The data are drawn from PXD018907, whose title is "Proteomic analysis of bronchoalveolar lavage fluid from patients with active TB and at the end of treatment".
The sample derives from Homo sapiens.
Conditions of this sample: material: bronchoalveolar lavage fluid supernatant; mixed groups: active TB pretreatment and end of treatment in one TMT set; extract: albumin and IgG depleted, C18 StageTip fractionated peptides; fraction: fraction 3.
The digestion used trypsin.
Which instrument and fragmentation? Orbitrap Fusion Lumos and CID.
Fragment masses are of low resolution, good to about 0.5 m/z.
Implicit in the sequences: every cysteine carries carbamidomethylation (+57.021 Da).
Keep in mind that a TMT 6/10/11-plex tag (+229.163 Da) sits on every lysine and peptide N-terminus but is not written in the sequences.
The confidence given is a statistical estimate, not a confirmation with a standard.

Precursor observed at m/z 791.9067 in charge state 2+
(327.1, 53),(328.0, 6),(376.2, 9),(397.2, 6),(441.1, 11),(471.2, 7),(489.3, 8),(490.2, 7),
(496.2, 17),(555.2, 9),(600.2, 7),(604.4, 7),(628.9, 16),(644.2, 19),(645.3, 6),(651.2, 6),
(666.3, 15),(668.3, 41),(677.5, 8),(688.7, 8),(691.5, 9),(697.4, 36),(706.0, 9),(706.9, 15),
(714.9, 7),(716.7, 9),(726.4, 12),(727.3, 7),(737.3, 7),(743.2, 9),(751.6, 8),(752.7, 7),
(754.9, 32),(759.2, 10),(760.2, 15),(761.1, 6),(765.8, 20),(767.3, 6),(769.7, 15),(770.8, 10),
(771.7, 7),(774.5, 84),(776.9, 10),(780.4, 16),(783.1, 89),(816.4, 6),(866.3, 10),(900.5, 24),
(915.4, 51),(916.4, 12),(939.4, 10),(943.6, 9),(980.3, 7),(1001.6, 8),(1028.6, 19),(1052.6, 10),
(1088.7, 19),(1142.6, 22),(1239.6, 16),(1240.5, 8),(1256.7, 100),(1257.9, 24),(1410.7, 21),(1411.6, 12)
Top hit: DWIDGVLNNPGPG
Confidence: confident
Formula: C68[13C]4H108N17[15N]O22 | Theoretical neutral mass: 1581.7990 Da | Precursor mass error: -0.1 ppm | Share of listed intensity explained: 50% | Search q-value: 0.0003 | Source protein: Azurocidin (AZU1, P20160) | Residues: 237-249 | Observed mass: 1581.799 Da | Specificity: one end was not made by the enzyme | Residues the ladder does not order: D1-W2, D4-G5, P10-G11, P12-G13
Marked peaks:
(327.1, 53) "y4",(328.0, 6) "?",(376.2, 9) "?",(397.2, 6) "?",(441.1, 11) "y5",(471.2, 7) "?",(489.3, 8) "?",(490.2, 7) "?",
(496.2, 17) "?",(555.2, 9) "y6",(600.2, 7) "?",(604.4, 7) "?",(628.9, 16) "?",(644.2, 19) "b3",(645.3, 6) "b3+i",(651.2, 6) "y7-NH3",
(666.3, 15) "?",(668.3, 41) "y7",(677.5, 8) "?",(688.7, 8) "?",(691.5, 9) "?",(697.4, 36) "?",(706.0, 9) "?",(706.9, 15) "?",
(714.9, 7) "?",(716.7, 9) "?",(726.4, 12) "?",(727.3, 7) "?",(737.3, 7) "?",(743.2, 9) "?",(751.6, 8) "?",(752.7, 7) "?",
(754.9, 32) "?",(759.2, 10) "?",(760.2, 15) "?",(761.1, 6) "?",(765.8, 20) "?",(767.3, 6) "y8",(769.7, 15) "?",(770.8, 10) "?",
(771.7, 7) "?",(774.5, 84) "?",(776.9, 10) "?",(780.4, 16) "?",(783.1, 89) "precursor-H2O^2",(816.4, 6) "b5",(866.3, 10) "?",(900.5, 24) "?",
(915.4, 51) "b6",(916.4, 12) "b6+i",(939.4, 10) "y10",(943.6, 9) "?",(980.3, 7) "?",(1001.6, 8) "?",(1028.6, 19) "b7",(1052.6, 10) "y11",
(1088.7, 19) "?",(1142.6, 22) "b8",(1239.6, 16) "b9-NH3",(1240.5, 8) "b9-NH3+i",(1256.7, 100) "b9",(1257.9, 24) "b9+i",(1410.7, 21) "b11",(1411.6, 12) "b11+i"